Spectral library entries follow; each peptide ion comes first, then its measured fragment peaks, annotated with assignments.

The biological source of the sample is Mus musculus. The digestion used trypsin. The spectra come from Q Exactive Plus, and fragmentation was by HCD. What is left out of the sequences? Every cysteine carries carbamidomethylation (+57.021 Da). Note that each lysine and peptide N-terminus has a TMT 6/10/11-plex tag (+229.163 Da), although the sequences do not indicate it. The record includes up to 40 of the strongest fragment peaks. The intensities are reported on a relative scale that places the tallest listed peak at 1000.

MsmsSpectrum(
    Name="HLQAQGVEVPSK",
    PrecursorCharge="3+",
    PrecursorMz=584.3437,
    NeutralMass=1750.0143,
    data=[(101.071,137,"immonium Q"),(110.071,441,"immonium H"),(120.081,907),(136.075,443),(157.097,109,"internal-GV"),(158.092,132),(159.091,114),(175.118,336),(210.025,124),(230.169,1000,"whole tag"),(241.139,302),(247.196,191),(248.180,330),(280.683,306,"y3^2"),(288.202,215),(290.691,118),(295.163,611),(298.103,104),(300.676,288),(304.688,278,"b3^2"),(314.673,132),(340.207,171,"b4^2"),(348.720,116),(367.228,438,"b1"),(376.274,418,"y1"),(404.236,187,"b5^2"),(432.747,529,"b6^2"),(444.256,102),(463.306,283,"y2"),(475.342,114),(480.313,185,"b2"),(481.270,333),(505.298,116),(541.307,194),(560.359,905,"y3"),(608.370,209,"b3"),(628.337,177),(679.405,142,"b4"),(701.871,132),(864.489,118,"b6")]
)
Chance of being right: 0.99

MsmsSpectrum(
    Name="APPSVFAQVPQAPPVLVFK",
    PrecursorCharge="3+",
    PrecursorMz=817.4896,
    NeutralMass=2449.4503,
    data=[(110.071,277),(120.081,1000,"immonium F"),(136.075,133),(141.102,122,"internal-AP-CO"),(169.096,168,"internal-AP"),(169.133,494,"internal-VP-CO"),(175.118,120),(183.149,253),(197.128,558,"internal-VP"),(200.102,134,"internal-AQ"),(226.118,492,"internal-PQ"),(230.169,682,"whole tag"),(248.180,745),(297.154,341,"internal-PQA"),(301.206,168,"b1"),(312.155,167),(332.204,137),(376.275,320,"y1"),(407.264,141,"internal-PPVL"),(414.744,223),(514.837,570,"y7^2"),(518.317,172),(523.343,419,"y2"),(532.315,140),(564.330,132,"b4-H2O"),(582.344,226,"b4"),(622.410,246,"y3"),(681.411,888,"b5"),(735.493,241,"y4"),(741.400,127),(785.958,370),(798.420,126),(828.479,201,"b6"),(899.513,138,"b7"),(931.612,180,"y6"),(1008.558,175),(1027.572,272,"b8"),(1028.666,444,"y7"),(1126.643,134,"b9"),(1324.821,157,"y10")]
)
Chance of being right: 0.99

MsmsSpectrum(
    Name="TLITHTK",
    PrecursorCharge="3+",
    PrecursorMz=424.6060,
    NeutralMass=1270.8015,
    data=[(110.071,1000,"immonium H"),(158.963,107),(167.092,28),(175.118,35),(176.159,50),(188.159,45),(230.169,574,"whole tag"),(239.113,68,"internal-TH"),(247.196,46),(248.180,202),(287.190,33),(298.688,159,"y3-H2O^2"),(303.221,34,"a1"),(307.693,77,"y3^2"),(315.258,30),(331.217,208,"b1"),(343.253,45),(348.244,28),(349.212,33,"y4-H2O^2"),(376.274,339,"y1"),(400.274,30),(416.307,71,"a2"),(418.603,137,"parent-H2O^3"),(426.290,32,"b2-H2O"),(433.294,45),(444.300,515,"b2"),(459.311,55,"y2-H2O"),(477.322,521,"y2"),(487.304,75),(529.389,57,"a3"),(557.384,284,"b3"),(596.371,56,"y3-H2O"),(614.376,52,"y3"),(614.401,32),(640.420,110,"b4-H2O"),(658.431,181,"b4"),(689.456,99),(690.466,128),(692.467,114),(715.425,30,"y4")]
)
Chance of being right: 0.99

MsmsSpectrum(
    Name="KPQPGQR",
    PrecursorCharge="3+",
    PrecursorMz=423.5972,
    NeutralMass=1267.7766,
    data=[(101.071,109,"immonium Q"),(115.086,43),(116.070,31),(142.122,70),(143.117,51),(158.092,62,"y1-NH3"),(170.120,41),(175.118,255,"y1"),(184.117,30),(187.143,1000),(188.159,29),(215.138,106),(226.117,79),(229.128,43,"y4^2"),(230.112,39),(230.169,323,"whole tag"),(247.195,37),(248.179,35),(272.158,49),(280.219,301),(283.138,31,"internal-QPG"),(294.216,142,"b1^2"),(297.154,34),(300.165,49),(336.203,30),(354.211,40),(392.774,98),(406.771,148,"b3^2"),(431.301,31),(440.223,70,"y4-NH3"),(457.249,128,"y4"),(475.260,138),(483.807,65,"b5^2"),(520.312,40),(555.829,50),(556.330,119),(556.830,143),(587.428,36,"b1"),(631.349,434),(682.359,168,"y6")]
)
Chance of being right: 0.95

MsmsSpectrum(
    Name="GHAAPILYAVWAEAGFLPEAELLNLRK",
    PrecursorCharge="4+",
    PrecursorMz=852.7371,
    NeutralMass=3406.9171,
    data=[(120.081,298,"immonium F"),(136.075,192,"immonium Y"),(159.091,414,"immonium W"),(183.149,147),(230.169,314,"whole tag"),(248.180,156),(258.123,120,"internal-WA"),(283.665,166,"b4^2"),(332.191,160,"b5^2"),(374.735,242),(376.274,291,"y1"),(388.733,717,"b6^2"),(431.278,145),(445.275,1000,"b7^2"),(495.286,143,"b3"),(512.809,109),(513.311,128),(526.807,653,"b8^2"),(557.385,111),(562.325,669,"b9^2"),(566.323,604,"b4"),(593.380,97,"y8^2"),(611.859,136,"b10^2"),(612.358,160,"b10^2 M+1"),(706.425,496,"y10^2"),(706.926,658,"y10^2 M+1"),(740.919,108),(762.969,158,"y11^2"),(763.470,177,"y11^2 M+1"),(776.458,127,"b6"),(865.011,266,"y13^2"),(865.512,389,"y13^2 M+1"),(889.542,142,"b7"),(900.531,105,"y14^2"),(901.031,167,"y14^2 M+1"),(965.051,100,"y15^2"),(965.551,201,"y15^2 M+1"),(1001.071,214),(1123.643,130,"b9"),(1411.842,317,"y10")]
)
Chance of being right: 0.99